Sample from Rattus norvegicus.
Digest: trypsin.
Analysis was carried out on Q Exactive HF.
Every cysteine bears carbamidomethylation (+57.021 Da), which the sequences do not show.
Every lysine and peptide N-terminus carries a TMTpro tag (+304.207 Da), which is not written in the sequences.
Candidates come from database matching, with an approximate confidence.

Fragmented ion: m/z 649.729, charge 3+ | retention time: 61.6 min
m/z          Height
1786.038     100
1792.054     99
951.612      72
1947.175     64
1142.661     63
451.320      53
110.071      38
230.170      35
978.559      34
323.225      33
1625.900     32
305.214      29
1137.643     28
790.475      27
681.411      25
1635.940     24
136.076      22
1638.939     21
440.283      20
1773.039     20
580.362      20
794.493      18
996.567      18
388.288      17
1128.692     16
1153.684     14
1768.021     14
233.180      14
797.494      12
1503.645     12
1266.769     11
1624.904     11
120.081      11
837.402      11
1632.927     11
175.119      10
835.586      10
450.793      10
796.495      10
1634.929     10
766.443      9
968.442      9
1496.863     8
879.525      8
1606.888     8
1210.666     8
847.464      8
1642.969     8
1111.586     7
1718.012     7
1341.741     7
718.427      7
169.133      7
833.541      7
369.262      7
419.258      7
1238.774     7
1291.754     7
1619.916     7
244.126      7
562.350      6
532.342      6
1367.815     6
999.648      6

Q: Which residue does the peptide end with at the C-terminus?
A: Lysine, written K.

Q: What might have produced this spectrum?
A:
1. KVDW[Oxidation]LTEK 0.90

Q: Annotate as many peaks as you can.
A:
305.21 → tag ion
369.26 → b1++
451.32 → y1+
562.35 → y2-H2O+
580.36 → y2+
681.41 → y3+
794.49 → y4+
951.61 → b3+
978.56 → y5-H2O+
996.57 → y5+
1111.59 → y6+
1153.68 → b4+
1210.67 → y7+
1238.77 → a5+
1266.77 → b5+
1367.82 → b6+
1496.86 → b7+
1947.18 → parent+

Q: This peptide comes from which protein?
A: Eukaryotic initiation factor 4A-II (Eif4a2, Q5RKI1), residues 285 to 292; it is shared, with other genes numbering 2.